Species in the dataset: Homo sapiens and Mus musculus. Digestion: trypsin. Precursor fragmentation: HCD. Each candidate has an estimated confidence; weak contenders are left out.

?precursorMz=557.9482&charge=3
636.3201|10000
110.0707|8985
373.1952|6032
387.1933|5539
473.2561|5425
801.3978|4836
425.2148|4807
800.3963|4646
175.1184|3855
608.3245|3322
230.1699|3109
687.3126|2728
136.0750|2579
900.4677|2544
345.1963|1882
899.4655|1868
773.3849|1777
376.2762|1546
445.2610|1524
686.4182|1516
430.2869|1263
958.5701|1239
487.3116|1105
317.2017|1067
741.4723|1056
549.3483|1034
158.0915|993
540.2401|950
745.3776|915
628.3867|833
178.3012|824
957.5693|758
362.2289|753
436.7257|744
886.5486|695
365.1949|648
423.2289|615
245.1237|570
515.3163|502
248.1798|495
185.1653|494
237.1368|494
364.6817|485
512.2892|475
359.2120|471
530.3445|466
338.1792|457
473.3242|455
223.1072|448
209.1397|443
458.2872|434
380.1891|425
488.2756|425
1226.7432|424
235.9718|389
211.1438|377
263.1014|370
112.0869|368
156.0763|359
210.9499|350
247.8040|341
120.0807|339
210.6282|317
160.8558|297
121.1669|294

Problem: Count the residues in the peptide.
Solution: A total of 11 residues.

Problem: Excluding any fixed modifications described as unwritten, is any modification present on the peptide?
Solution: Yes. Modification(s): a TMT 6/10/11-plex tag on the N-terminus.

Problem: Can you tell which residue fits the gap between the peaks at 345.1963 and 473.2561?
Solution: They sit 128.0598 apart, and that matches glutamine (Q) (residue mass 128.0586).

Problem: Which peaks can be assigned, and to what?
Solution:
110.07 → Imm-H
112.09 → Imm-R-NH3
120.08 → Imm-F
136.08 → Imm-Y
158.09 → y1-NH3
175.12 → y1
209.14 → internal-HV-CO
230.17 → cleaved tag
237.14 → internal-HV
263.10 → internal-FD
317.20 → a1
338.18 → y2
345.20 → b1
387.19 → b4++
425.21 → y3
436.73 → b5++
445.26 → a2
473.26 → b2
540.24 → y4
608.32 → a3
636.32 → b3
687.31 → y5
773.38 → b4
800.40 → y6
899.47 → y7

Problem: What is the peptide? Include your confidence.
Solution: [TMT6plex]-DQYHVLFDSYR (99%)

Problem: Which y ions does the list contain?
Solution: y1, y2, y3, y4, y5, y6 and y7.

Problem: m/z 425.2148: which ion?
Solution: What appears at m/z 425.2148 is y3, namely the last 3 residues (SYR), charge 1+.

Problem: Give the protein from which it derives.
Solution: N-acetylglucosamine-1-phosphotransferase subunits alpha/beta (GNPTAB, Q3T906, Homo sapiens), residues 47 to 57; the same sequence is also encoded elsewhere (other genes: 1).